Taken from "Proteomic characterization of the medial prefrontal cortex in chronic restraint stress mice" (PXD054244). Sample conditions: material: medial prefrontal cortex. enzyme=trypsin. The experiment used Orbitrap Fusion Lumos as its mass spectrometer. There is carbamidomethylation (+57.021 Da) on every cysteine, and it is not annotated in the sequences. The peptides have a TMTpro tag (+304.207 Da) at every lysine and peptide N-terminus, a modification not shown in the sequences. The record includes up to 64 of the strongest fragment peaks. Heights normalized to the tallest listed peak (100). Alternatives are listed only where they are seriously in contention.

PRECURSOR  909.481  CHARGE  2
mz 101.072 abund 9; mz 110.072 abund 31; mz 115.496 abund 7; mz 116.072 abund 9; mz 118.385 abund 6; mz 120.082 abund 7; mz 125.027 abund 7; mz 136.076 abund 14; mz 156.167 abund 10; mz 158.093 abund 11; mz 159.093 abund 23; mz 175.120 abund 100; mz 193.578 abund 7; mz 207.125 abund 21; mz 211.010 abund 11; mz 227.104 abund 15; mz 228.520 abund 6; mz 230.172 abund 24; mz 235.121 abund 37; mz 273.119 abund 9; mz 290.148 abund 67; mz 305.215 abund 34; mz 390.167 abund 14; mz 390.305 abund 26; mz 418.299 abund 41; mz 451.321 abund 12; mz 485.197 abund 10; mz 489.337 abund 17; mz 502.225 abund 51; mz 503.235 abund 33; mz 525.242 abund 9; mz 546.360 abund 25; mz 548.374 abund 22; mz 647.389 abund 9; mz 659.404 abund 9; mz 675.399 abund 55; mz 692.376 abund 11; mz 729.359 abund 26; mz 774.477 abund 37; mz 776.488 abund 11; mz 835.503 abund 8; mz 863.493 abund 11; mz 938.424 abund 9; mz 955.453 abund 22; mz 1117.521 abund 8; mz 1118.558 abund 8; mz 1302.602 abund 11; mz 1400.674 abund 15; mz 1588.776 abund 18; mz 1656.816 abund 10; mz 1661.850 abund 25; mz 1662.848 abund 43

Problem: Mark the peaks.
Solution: imm(Y) = 136.08, y1-NH3 = 158.09, imm(W) = 159.09, y1 = 175.12, y2-NH3 = 273.12, y2 = 290.15, intact tag = 305.22, int PEY = 390.17, a1 = 390.31, b1 = 418.30, b2 = 489.34, b4-H2O = 659.40, y5 = 729.36, a5 = 835.50, b5 = 863.49, y7-NH3 = 938.42, y7 = 955.45

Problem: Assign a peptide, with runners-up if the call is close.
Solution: LATSWPEYYIDR
Reliability: 0.99
Close rivals: nothing close